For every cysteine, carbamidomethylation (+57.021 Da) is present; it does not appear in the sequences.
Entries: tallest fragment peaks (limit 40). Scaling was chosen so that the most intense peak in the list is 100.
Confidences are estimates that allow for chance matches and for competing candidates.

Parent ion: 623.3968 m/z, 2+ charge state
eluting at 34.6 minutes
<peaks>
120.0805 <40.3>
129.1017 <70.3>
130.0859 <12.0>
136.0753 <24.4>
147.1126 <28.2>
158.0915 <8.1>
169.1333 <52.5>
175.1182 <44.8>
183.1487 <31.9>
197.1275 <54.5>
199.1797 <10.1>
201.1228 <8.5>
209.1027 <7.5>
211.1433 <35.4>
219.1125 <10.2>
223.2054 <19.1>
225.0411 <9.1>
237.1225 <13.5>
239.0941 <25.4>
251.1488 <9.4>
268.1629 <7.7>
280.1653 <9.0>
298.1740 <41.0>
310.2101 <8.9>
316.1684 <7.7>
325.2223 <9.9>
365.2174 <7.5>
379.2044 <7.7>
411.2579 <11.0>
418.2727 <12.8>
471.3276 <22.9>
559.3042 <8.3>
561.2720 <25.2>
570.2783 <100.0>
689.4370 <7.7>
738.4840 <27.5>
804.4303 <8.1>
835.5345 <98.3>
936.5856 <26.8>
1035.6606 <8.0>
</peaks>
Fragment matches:
m/z 147.1126: y1+ +K
m/z 471.3276: y4+ +PVK
m/z 738.4840: y7+ +PVA
m/z 835.5345: y8+ +P
m/z 418.2727: y8++
m/z 936.5856: y9+ +T
m/z 1035.6606: y10+ +V
m/z 211.1433: b2+ +IP
m/z 310.2101: b3+ +V
m/z 411.2579: b4+ +T
m/z 129.1017: y1-H2O+
m/z 130.0859: y1-NH3+
m/z 183.1487: a2+
m/z 268.1629: internal PVA
m/z 280.1653: internal PVT-H2O
m/z 298.1740: internal PVT
m/z 325.2223: internal PVK
m/z 365.2174: internal PPVA
Match: IPVTPPVAPVKK
Confidence in the match: 99%
PTMs: none; Formula: C60H104N14O14; Theoretical neutral mass: 1244.7856 Da; Backbone bonds with an ion: 6 of 11; Protein match: Mediator of DNA damage checkpoint protein 1 (Mdc1, Q5PSV9); Residues: 322-333; Organism: Mus musculus; Neutral mass: 1244.779 Da

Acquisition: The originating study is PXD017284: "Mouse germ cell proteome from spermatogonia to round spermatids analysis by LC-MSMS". The sample derives from Mus musculus. The sample: material: male germ cells; fraction: fraction 5. Proteolysis was carried out with trypsin. The fragmentation method was HCD, and the measurements were made on Q Exactive HF.